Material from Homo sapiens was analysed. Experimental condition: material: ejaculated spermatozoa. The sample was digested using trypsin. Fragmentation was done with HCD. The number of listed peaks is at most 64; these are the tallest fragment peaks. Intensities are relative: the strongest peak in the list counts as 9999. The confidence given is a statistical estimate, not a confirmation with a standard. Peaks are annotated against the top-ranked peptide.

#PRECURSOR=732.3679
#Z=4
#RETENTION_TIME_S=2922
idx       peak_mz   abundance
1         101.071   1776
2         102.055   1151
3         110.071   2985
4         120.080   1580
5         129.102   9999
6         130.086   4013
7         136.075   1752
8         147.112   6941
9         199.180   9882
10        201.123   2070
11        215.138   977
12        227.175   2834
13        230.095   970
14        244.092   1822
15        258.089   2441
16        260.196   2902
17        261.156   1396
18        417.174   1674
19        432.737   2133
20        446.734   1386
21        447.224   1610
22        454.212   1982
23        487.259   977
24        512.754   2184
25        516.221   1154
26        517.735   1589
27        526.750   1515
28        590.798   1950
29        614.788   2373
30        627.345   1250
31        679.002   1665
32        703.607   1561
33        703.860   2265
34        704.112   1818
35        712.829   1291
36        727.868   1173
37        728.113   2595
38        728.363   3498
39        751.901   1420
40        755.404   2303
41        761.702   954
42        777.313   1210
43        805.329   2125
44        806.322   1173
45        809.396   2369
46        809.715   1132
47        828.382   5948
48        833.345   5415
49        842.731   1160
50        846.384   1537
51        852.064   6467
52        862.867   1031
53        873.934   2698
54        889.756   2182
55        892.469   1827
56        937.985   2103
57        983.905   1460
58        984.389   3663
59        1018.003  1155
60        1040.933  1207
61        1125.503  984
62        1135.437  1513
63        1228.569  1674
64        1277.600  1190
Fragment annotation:
147.112  y1+ +K
260.196  y2+ +L
751.901  y13++
873.934  y15++ +ED
937.985  y16++ +K
1018.003  y17++ +C[+57.0215]
679.002  y17+++
703.607  y23++++
627.345  b5+
755.404  b6+ +Q
892.469  b7+ +H
446.734  b7++
526.750  b8++ +C[+57.0215]
590.798  b9++ +K
712.829  b11++ +ED
828.382  b20+++
1277.600  b21++ +A
852.064  b21+++
889.756  b22+++ +L
129.102  y1-H2O+
130.086  y1-NH3+
201.123  a2+
727.868  p-H2O++++
728.113  p-NH3++++
199.180  LL-CO internal
227.175  LL internal
101.071  imm. Q
102.055  imm. E
110.071  imm. H
703.860  y23++++ M+1
704.112  y23++++ M+2
728.363  p-NH3++++ M+1
Best match: DLLREQHC[+57.0215]KEDSERLMEQQGALLK
Estimated confidence: probable
Lower-ranked matches: none close
Modified residues: carbamidomethylation on C8 | Formula: C121H204N38O42S2 | Mass error: -0.4 ppm | Protein's organism: Homo sapiens